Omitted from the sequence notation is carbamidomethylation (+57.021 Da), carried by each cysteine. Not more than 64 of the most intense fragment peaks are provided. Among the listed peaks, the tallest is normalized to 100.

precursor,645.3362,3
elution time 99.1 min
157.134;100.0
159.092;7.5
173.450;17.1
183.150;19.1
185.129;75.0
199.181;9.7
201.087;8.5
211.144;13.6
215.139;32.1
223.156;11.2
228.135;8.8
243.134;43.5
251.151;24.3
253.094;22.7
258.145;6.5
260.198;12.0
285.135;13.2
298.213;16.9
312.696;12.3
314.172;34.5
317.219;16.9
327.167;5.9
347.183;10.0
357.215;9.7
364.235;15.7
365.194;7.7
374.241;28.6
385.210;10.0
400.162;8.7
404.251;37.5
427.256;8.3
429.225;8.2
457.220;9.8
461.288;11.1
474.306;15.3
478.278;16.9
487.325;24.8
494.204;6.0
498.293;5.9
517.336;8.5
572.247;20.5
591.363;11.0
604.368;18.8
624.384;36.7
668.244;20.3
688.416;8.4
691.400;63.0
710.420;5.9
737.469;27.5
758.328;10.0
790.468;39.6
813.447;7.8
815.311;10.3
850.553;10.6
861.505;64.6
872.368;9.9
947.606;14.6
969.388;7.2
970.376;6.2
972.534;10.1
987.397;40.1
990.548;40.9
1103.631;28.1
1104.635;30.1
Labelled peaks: 987.397 = b_8, 624.384 = y_5, 374.241 = y_3, 737.469 = y_6, 487.325 = y_4, 572.247 = b_5, 478.278 = int. LHIN, 364.235 = int. LLH, 474.306 = y_8(2+), 947.606 = y_8, 312.696 = y_5(2+), 260.198 = y_2, 461.288 = int. PLLH, 850.553 = y_7, 758.328 = b_6, 872.368 = b_7, 457.220 = b_4, 357.215 = y_3-17, 400.162 = int. FHD, 688.416 = int. PLLHIN, 429.225 = a_4, 365.194 = int. HIN, 159.092 = imm. W, 969.388 = b_8-18, 970.376 = b_8-17, 494.204 = b_8(2+)
Ranked matches:
* ATFHDWNDPLLHINLK 99%
Modified residues: none; Calculated monoisotopic mass: 1932.9846 Da; Matched intensity: 30%; Backbone bonds with an ion: 11 of 15; Source protein: Chaperone protein HtpG (htpG, Q8RGH4); Location: 239-254; Stretches of unproven order: A1-H4, L15-K16
Looks chimeric with: AILEAVSSLSGLK, charge 2, m/z 644.38; its peaks: 185.129 = b_2, 298.213 = b_3, 317.219 = y_3, 404.251 = y_4, 427.256 = b_4, 498.293 = b_5, 517.336 = y_5, 604.368 = y_6, 691.400 = y_7, 790.468 = y_8, 861.505 = y_9, 990.548 = y_10, 1103.631 = y_11

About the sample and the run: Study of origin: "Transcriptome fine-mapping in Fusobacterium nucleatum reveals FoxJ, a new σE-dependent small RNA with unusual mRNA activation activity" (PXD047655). Source species: Fusobacterium nucleatum subsp. nucleatum ATCC 23726. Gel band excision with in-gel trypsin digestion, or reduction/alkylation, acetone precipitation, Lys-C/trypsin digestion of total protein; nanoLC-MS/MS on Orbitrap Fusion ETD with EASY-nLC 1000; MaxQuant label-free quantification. Proteins were cut into peptides with trypsin. Acquisition details: instrument Orbitrap Fusion, fragmentation HCD.